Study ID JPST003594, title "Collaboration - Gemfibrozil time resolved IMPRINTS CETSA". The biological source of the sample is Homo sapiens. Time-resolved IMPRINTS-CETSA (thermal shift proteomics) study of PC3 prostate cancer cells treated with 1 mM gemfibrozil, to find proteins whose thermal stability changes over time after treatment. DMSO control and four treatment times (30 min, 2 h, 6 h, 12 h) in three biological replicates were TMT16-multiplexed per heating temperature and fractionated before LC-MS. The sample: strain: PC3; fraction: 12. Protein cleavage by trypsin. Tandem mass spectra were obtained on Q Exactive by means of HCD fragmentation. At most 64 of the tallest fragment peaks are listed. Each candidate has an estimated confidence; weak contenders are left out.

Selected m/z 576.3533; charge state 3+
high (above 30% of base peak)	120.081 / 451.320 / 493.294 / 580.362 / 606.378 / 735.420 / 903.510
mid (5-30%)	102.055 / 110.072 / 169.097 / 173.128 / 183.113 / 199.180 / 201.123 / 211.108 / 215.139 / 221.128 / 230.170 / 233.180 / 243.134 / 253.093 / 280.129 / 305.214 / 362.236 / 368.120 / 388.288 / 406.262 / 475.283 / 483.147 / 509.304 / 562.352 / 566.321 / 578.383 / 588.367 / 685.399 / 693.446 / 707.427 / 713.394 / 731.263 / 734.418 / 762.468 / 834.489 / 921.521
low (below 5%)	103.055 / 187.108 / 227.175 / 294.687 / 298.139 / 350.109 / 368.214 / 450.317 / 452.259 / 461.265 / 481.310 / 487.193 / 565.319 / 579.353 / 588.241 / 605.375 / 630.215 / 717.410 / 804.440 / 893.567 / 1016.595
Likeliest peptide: [TMTpro]-TSLEVSLLEK[TMTpro] (prob. 0.99)
Modified residues: a TMTpro tag on the N-terminus and a TMTpro tag on K10; Formula: C65[13C]14H137N13[15N]4O24; Precursor mass error: +0.4 ppm; Share of listed intensity explained: 66%; Backbone bonds with an ion: 9 of 9; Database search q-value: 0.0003; Order not fixed by the main ion series: none
Interpreted peaks:
451.320 → y1 +K[TMTpro]
580.362 → y2 +E
693.446 → y3 +L
893.567 → y5 +SL
406.262 → b1 +[TMTpro]-T
493.294 → b2 +S
606.378 → b3 +L
735.420 → b4 +E
834.489 → b5 +V
921.521 → b6 +S
562.352 → y2-H2O
475.283 → b2-H2O
588.367 → b3-H2O
717.410 → b4-H2O
903.510 → b6-H2O
1016.595 → b7-H2O
578.383 → a3
707.427 → a4
169.097 → internal-VS-H2O
173.128 → internal-SL-CO
183.113 → internal-SL-H2O
187.108 → internal-VS
199.180 → internal-LL-CO
201.123 → internal-SL
215.139 → internal-LE-CO
227.175 → internal-LL
243.134 → internal-LE
102.055 → imm(E)
305.214 → tag ion